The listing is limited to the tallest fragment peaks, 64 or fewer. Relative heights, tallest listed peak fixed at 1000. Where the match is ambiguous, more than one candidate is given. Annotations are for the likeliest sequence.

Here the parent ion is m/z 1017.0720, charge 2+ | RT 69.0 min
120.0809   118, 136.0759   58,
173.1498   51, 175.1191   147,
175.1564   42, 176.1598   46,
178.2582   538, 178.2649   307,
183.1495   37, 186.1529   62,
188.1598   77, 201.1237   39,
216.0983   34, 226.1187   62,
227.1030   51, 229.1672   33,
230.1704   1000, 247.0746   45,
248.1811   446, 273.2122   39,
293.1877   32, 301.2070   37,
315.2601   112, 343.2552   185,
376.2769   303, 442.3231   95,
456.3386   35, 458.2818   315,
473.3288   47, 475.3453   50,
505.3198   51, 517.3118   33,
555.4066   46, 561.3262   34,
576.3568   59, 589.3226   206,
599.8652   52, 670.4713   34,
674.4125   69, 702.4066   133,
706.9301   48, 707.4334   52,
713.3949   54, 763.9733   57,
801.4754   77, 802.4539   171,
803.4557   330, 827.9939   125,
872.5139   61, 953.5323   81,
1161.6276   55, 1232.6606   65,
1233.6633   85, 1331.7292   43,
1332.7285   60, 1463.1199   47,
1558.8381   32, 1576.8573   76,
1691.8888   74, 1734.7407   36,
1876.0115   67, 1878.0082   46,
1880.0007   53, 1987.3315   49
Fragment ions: y1 (175.1191), y5 (517.3118), y13 (1161.6276), y14 (1232.6606), y15 (1331.7292), b1 (343.2552), b2 (458.2818), b3 (589.3226), b4 (702.4066), b5 (801.4754), b6 (872.5139), y17-NH3 (1558.8381), a1 (315.2601), a3 (561.3262), a4 (674.4125), int(SAG) (216.0983), tag ion (230.1704), y14 iso1 (1233.6633), y15 iso1 (1332.7285)
Peptide call: (tmt)-LDMLVASAGTGGTITGIAR (high, 90%)
Precursor error: +5.2 ppm
Backbone bonds with an ion: 8 of 18
From protein: Cystathionine beta-synthase (Cbs, G3HLE8)
Location: 245-263
Precursor neutral mass: 2032.129 Da
Order not shown by the fragments: S7-I14, T15-A18

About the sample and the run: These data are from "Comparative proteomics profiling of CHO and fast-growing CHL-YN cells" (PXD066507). Organism: Cricetulus griseus. Sample details: tmt channels: CHO-K1-IgG cells, CHL-YN-IgG cells, lung tissue (triplicates); fraction: 24. Cleaved with trypsin. The fragmentation method was HCD, and the measurements were made on Orbitrap Fusion Lumos.